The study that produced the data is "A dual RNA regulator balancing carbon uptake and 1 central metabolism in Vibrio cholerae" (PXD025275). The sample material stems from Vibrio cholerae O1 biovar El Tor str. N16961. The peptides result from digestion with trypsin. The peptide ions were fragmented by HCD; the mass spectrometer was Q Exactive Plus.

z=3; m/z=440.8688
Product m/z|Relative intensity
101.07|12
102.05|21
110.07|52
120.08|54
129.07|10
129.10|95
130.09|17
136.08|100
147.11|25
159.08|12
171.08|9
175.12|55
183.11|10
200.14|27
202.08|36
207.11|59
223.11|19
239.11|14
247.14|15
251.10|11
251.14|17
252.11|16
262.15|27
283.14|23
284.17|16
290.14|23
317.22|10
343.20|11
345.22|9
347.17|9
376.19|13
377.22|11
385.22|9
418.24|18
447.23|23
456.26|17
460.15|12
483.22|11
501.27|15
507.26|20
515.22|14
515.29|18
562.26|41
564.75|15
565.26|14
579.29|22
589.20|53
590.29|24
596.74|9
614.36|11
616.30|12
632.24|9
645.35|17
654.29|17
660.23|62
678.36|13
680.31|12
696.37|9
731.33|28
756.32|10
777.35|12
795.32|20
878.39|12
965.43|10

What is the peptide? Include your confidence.
KYSFDDM[Oxidation]KDR
Confidence in the match: confident, 99%

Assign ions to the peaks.
| m/z | ion |
|---|---|
| 120.08 | immonium F |
| 136.08 | immonium Y |
| 175.12 | y1 |
| 251.14 | y4-CH4SO²⁺ |
| 283.14 | y4²⁺ |
| 290.14 | y2 |
| 418.24 | y3 |
| 483.22 | y8-CH4SO²⁺ |
| 501.27 | y4-CH4SO |
| 515.22 | y8²⁺ |
| 564.75 | y9-CH4SO²⁺ |
| 596.74 | y9²⁺ |
| 616.30 | y5-CH4SO |
| 731.33 | y6-CH4SO |
| 756.32 | b6 |
| 795.32 | y6 |
| 878.39 | y7-CH4SO |
| 965.43 | y8-CH4SO |

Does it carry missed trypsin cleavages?
Count: 2. Location: after K1 and K8.